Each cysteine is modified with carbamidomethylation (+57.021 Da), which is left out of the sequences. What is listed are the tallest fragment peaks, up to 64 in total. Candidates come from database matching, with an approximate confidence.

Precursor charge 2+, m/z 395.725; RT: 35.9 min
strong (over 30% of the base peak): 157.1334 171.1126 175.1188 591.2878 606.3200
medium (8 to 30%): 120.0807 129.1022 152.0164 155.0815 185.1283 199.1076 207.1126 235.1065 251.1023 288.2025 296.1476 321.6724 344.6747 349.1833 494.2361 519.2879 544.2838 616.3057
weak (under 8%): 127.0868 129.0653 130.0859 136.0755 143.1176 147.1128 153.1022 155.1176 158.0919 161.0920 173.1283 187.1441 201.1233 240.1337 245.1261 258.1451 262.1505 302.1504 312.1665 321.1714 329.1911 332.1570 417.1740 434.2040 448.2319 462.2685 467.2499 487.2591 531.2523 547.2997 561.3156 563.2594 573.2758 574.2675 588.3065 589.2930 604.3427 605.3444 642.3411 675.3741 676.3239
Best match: ALSGLSSR
Probability: 99%
Formula: C32H59N11O12 | Monoisotopic mass: 789.4345 Da | Explained intensity: 36% | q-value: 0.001 | Taxon: Homo sapiens | Order not fixed by the main ion series: A1-L2
Assigned peaks: 606.3200 [y6] | 157.1334 [a2] | 175.1188 [y1] | 519.2879 [y5] | 185.1283 [b2] | 349.1833 [y3] | 462.2685 [y4] | 158.0919 [y1-NH3] | 589.2930 [y6-NH3] | 258.1451 [internal-LSG] | 588.3065 [y6-H2O] | 332.1570 [y3-NH3] | 245.1261 [y2-NH3] | 240.1337 [internal-LSG-H2O] | 262.1505 [y2]

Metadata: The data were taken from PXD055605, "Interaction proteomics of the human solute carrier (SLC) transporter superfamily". Origin (species): Homo sapiens. Recorded for this sample: strain: HEK 293 Jump In T-REx; material: cells; genotype: overexpression of strep-HA-tagged SLC15A3; treatment: doxycycline induction; dose: 1 µg/mL doxycycline; time: 24 h induction; medium: high-glucose DMEM with 10% FBS; extract: StrepTactin affinity purification. Proteolysis: trypsin. Mass spectrometer: Q Exactive. Fragmentation method: HCD.